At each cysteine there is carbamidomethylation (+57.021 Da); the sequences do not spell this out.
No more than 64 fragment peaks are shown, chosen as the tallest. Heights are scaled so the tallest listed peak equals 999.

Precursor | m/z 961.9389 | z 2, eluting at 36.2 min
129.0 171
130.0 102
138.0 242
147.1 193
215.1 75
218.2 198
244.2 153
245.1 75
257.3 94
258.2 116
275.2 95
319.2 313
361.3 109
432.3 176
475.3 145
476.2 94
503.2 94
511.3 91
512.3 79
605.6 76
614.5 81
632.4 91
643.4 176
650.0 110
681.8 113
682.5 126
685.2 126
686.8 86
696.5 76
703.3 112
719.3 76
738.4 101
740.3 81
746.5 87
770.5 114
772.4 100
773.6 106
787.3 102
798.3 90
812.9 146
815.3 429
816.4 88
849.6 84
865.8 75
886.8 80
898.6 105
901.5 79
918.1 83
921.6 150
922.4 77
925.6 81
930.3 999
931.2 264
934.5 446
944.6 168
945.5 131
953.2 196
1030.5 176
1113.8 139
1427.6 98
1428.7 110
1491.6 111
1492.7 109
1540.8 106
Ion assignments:
y1 +K: 147.1
y2 +A: 218.2
y3 +T: 319.2
y4 +L: 432.3
y6 +AE: 632.4
y7 +N: 746.5
b5: 643.4
b6 +E: 772.4
b7 +E: 901.5
b8 +E: 1030.5
b11++ +M[Oxidation]NA: 681.8
b12 +E: 1491.6
b4-NH3: 511.3
a2: 258.2
parent-H2O++: 953.2
b12 iso1: 1492.7
Match: ERLEDEEEM[Oxidation]NAELTAK - 99%
Elemental formula: C77H127N21O34S
Mass error: +3.0 ppm
Matched intensity: 25%
Cleavages seen: 11 of 15
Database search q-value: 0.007
Neutral mass: 1921.863 Da

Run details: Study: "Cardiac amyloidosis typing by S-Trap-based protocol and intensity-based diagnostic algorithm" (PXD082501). Organism(s): Homo sapiens. The proteins were cleaved with trypsin. Instrument = Orbitrap Fusion; fragmentation = HCD. Expect fragment mass errors of up to 0.5 m/z.